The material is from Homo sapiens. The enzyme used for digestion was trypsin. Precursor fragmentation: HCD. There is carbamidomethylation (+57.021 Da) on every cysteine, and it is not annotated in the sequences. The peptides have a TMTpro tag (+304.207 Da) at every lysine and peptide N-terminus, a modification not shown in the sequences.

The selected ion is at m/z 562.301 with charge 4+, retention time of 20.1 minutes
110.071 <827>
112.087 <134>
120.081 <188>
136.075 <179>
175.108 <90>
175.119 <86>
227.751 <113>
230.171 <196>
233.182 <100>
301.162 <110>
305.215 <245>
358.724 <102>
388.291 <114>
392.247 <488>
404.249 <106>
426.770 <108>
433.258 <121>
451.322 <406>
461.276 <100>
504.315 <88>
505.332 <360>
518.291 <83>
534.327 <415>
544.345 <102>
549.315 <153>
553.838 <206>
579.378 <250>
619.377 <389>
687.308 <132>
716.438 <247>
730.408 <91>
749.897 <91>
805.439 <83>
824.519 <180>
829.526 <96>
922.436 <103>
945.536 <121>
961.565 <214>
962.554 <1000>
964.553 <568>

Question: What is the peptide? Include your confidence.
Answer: SLNEGENTHMIHQK [very strong]

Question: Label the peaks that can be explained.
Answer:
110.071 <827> Imm-H
112.087 <134> none
120.081 <188> none
136.075 <179> none
175.108 <90> none
175.119 <86> none
227.751 <113> none
230.171 <196> none
233.182 <100> none
301.162 <110> none
305.215 <245> tag ion
358.724 <102> y3(2+)
388.291 <114> none
392.247 <488> b1
404.249 <106> none
426.770 <108> none
433.258 <121> none
451.322 <406> y1
461.276 <100> none
504.315 <88> none
505.332 <360> b2
518.291 <83> none
534.327 <415> none
544.345 <102> none
549.315 <153> y6(2+)
553.838 <206> none
579.378 <250> y2
619.377 <389> b3
687.308 <132> none
716.438 <247> y3
730.408 <91> b4-18
749.897 <91> y10(2+)
805.439 <83> b5
824.519 <180> none
829.526 <96> y4
922.436 <103> none
945.536 <121> none
961.565 <214> none
962.554 <1000> none
964.553 <568> none

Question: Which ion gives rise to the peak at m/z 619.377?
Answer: At m/z 619.377 the ion is b3, which denotes the first 3 residues (SLN), charge 1+.

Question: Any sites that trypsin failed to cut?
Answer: No missed sites.

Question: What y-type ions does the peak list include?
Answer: y1, y2, y3, y4, y6 and y10.